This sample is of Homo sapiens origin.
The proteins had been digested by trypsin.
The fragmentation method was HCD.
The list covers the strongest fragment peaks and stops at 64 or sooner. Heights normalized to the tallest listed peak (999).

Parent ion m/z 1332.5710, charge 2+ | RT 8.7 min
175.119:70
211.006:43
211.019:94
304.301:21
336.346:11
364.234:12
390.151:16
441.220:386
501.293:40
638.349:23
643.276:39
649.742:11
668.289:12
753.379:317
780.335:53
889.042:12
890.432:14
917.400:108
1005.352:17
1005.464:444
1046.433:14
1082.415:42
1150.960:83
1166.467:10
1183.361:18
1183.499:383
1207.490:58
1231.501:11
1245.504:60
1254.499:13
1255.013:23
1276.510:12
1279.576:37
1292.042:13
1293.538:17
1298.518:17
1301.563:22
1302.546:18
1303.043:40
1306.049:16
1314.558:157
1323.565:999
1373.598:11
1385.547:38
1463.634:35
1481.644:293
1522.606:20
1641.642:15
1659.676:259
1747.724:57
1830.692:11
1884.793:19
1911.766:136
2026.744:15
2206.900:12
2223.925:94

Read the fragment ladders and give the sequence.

Precursor (2+) at m/z 1332.5710: neutral mass 2663.127 Da.

The y-ion series, read from the C-terminus, with a start of 19.018 (water plus a proton):
y1 175.119: +156.101 = R
y3 441.220: +266.101 = maybe E + H; order not shown
y5 643.276: +202.056 = maybe D + S; order not shown
y6 780.335: +137.059 = H
y7 917.400: +137.065 = H
y8 1046.433: +129.033 = E
y9 1183.499: +137.066 = H
y10 1298.518: +115.019 = D
y11 1385.547: +87.029 = S
y12 1522.606: +137.059 = H
y13 1659.676: +137.070 = H
y15 1911.766: +252.090 = maybe D + H; order not shown
Subtract the last y ion from the whole peptide (MH+): 752.37 = a gap, left open

b series (read from the N-terminus; start 1.007, a proton):
b(n) 364.234: +363.227 = a gap, left open
b(n) 501.293: +137.059 = H
b(n) 638.349: +137.056 = H
b(n) 753.379: +115.030 = D
b(n) 890.432: +137.053 = H
b(n) 1005.464: +115.032 = D
b(n) 1279.576: +274.112 = possibly H + H
b(n) 1481.644: +202.068 = maybe A + M, or D + S; order not shown
b(n) 1884.793: +403.149 = a gap, left open
b(n) 2223.925: +339.132 = a gap, left open
MH+ minus water minus the last b ion: 422.20 = a gap, left open

Partial sequence: [gap 363.227]HHDHDHHSDHEHH[gap 202.056][gap 266.101]R.

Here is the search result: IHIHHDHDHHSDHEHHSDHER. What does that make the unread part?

363.227: IHI, 363.227 by calculation
202.056: SD, 202.059 by calculation
266.101: HE, 266.102 by calculation
Total: 2663.126 Da calculated, 2663.127 Da from the precursor.

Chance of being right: 99%
Marked peaks: 175.12: y1, 441.22: y3, 643.28: y5, 780.34: y6, 917.40: y7, 1046.43: y8, 1183.50: y9, 1298.52: y10, 1385.55: y11, 1522.61: y12, 1659.68: y13, 1911.77: y15, 1082.42: y17++, 1150.96: y18++, 1207.49: y19++, 364.23: b3, 501.29: b4, 638.35: b5, 753.38: b6, 890.43: b7, 1005.46: b8, 1279.58: b10, 1481.64: b12, 1747.72: b14, 1884.79: b15, 2223.93: b18, 1245.50: b20++, 1166.47: y9-NH3, 1641.64: y13-H2O, 1463.63: b12-H2O, 1323.57: parent-H2O++, 390.15: int. HHD